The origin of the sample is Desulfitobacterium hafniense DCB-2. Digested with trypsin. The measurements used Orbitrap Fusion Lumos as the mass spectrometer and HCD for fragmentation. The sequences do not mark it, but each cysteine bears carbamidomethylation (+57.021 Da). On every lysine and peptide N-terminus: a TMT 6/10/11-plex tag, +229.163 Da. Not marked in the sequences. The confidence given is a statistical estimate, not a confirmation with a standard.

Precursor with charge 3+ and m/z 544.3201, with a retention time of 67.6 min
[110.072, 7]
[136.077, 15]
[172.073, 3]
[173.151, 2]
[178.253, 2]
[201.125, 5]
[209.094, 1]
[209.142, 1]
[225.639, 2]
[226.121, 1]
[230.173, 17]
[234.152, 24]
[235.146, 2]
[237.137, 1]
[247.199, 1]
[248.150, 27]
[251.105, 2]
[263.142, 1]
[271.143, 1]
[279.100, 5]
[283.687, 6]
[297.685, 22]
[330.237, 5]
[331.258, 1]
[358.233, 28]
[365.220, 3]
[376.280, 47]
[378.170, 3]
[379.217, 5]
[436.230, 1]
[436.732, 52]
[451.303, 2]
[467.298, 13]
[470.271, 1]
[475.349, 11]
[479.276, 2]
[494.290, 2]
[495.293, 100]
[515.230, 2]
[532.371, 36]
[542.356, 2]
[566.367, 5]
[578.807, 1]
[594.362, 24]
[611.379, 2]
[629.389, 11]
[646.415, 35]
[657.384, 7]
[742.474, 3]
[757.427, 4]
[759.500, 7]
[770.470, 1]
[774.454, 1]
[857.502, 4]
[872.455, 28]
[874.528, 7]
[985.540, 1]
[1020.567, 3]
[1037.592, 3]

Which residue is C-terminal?
Lysine [K].

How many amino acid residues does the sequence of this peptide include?
10 residues.

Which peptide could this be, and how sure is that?
QHVYDINGVK, probability 99%

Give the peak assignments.
ion	m/z
y1	376.280
y2	475.349
y3	532.371
y4	646.415
y5	759.500
y6	874.528
y7	1037.592
b1	358.233
b2	495.293
b2++	248.150
b3	594.362
b3++	297.685
b4	757.427
b4++	379.217
b5	872.455
b5++	436.732
b6	985.540
b8++	578.807
y4-NH3	629.389
y5-NH3	742.474
y6-NH3	857.502
y7-NH3	1020.567
a1	330.237
a2	467.298
a3	566.367
int. NG	172.073
int. HV-CO	209.142
int. VY-CO	235.146
int. HV	237.137
int. YD-CO	251.105
int. VY	263.142
int. NGV	271.143
int. YD	279.100
int. VYD	378.170
int. HVYD	515.230
H immonium	110.072
Y immonium	136.077
tag ion	230.173

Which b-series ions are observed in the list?
b1, b2, b3, b4, b5, b6 and b8.

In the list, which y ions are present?
y1, y2, y3, y4, y5, y6 and y7.

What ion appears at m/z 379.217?
It is b4++ at m/z 379.217: the first 4 residues (QHVY), charge 2+.

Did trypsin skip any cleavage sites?
There are none.